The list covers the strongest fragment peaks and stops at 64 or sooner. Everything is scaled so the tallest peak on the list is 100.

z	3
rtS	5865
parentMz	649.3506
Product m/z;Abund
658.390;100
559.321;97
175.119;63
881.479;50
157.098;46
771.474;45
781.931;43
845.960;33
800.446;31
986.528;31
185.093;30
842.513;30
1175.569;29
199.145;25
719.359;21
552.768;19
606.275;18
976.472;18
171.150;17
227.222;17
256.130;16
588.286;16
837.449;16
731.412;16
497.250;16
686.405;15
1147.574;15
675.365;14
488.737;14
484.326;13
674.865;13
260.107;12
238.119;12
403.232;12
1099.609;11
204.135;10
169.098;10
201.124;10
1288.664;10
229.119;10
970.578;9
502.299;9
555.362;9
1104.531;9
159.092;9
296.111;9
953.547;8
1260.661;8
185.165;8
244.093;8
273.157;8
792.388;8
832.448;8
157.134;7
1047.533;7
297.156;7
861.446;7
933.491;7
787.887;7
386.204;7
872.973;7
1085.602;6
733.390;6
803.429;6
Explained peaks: none made
Ranking: no reliable match

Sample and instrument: Taxon: Danio rerio. Enzyme used for proteolysis: trypsin. Ions fragmented via HCD.